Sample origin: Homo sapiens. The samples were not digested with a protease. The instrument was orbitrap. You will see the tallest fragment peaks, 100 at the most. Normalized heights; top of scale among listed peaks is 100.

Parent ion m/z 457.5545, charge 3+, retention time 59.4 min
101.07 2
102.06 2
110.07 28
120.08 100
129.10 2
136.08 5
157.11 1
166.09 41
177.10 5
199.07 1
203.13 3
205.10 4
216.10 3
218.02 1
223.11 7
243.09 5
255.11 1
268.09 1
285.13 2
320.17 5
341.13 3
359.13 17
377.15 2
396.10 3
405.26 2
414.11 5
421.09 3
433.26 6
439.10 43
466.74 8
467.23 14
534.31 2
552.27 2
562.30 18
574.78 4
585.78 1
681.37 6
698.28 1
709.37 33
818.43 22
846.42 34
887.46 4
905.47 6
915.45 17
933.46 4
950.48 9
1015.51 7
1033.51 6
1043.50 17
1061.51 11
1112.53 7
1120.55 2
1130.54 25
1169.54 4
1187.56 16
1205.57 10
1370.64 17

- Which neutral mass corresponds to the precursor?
  Taking the proton mass 1.00728 off the m/z and then multiplying by 3 gives 1369.642 Da.

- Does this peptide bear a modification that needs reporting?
  No, none to report.

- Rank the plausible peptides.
  RYIEFHSQSGF - 0.99

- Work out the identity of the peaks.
  166.09 y1
223.11 y2
320.17 b2
433.26 b3
562.30 b4
709.37 b5
846.42 b6
933.46 b7
467.23 b7^2
1061.51 b8
574.78 b9^2
1205.57 b10
915.45 b7-H2O
1043.50 b8-H2O
1130.54 b9-H2O
1187.56 b10-H2O
405.26 a3
534.31 a4
681.37 a5
818.43 a6
1033.51 a8
1370.64 p
216.10 SQ internal
285.13 FH internal
101.07 imm(Q)
102.06 imm(E)
110.07 imm(H)
120.08 imm(F)
136.08 imm(Y)

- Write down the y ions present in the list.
  y1 and y2.